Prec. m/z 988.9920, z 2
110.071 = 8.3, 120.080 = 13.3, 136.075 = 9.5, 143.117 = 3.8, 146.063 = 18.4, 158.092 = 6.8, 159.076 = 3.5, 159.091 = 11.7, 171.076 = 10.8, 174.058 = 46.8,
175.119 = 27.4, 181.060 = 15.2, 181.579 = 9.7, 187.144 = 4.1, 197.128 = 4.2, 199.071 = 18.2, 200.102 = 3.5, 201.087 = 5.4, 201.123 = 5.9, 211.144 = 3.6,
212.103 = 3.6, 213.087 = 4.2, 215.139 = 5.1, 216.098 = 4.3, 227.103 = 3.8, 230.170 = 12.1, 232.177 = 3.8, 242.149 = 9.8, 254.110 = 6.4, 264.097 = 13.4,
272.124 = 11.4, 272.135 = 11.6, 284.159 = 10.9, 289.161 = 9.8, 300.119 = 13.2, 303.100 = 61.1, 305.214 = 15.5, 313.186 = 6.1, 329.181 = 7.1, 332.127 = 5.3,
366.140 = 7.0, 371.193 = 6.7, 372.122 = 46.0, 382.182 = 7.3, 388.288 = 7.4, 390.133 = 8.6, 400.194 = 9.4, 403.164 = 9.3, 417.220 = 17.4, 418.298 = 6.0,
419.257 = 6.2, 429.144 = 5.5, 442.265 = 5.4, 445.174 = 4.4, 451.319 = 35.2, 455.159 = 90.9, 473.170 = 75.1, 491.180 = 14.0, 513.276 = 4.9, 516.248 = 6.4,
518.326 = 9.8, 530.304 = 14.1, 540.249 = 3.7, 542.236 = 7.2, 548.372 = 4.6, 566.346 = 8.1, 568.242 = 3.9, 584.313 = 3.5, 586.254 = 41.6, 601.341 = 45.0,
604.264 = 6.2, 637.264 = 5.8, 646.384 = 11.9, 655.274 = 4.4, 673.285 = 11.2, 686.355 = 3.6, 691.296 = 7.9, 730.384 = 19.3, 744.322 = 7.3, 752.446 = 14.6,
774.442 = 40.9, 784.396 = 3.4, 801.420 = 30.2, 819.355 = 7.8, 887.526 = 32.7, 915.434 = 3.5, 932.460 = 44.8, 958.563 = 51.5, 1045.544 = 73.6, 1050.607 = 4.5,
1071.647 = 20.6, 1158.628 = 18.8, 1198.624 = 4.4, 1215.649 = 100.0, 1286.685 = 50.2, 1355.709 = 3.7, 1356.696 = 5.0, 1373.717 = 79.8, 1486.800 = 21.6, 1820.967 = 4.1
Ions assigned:
y1 175.119
y2 289.161
y3 417.220
y4 530.304
y5 601.341
y6 730.384
y7 801.420
y8 932.460
y10 1158.628
y11 1215.649
y12 1286.685
y13 1373.717
y14 1486.800
b1 174.058
b2 303.100
b3 390.133
b4 491.180
b5 604.264
b6 691.296
b8 819.355
y1-NH3 158.092
y2-NH3 272.135
y3-NH3 400.194
y4-NH3 513.276
y5-NH3 584.313
y7-NH3 784.396
y8-NH3 915.434
y11-NH3 1198.624
y13-H2O 1355.709
y13-NH3 1356.696
b3-H2O 372.122
b4-H2O 473.170
b5-H2O 586.254
b6-H2O 673.285
b7-H2O 744.322
a1 146.063
internal-SA 159.076
internal-TL-CO 187.144
internal-TL-H2O 197.128
internal-AE 201.087
internal-LS 201.123
internal-TL 215.139
internal-SAG 216.098
internal-LQ 242.149
internal-AEA 272.124
internal-ALQ 313.186
internal-LSAG 329.181
internal-MAE 332.127
internal-MAEA 403.164
Candidate: (+42.01)-MESTLSAGIIMAEALQNR (prob. 99%)
Mods: acetylation on the N-terminus; Formula: C82H141N23O29S2; Mass error: -0.6 ppm; Cleavages seen: 16 of 17; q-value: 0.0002; Source protein: Glucose-6-phosphatase 3 (G6pc3, Q6NSQ9); Location: 1-18; Protein's organism: Mus musculus

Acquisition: Sample species: Mus musculus. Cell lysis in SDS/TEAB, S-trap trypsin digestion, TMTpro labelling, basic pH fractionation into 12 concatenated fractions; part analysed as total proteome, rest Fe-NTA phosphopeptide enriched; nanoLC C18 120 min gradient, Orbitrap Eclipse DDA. Sample conditions: material: chondrocytes; extract: total protein (unenriched); fraction: 01. Peptides were generated by digestion with trypsin.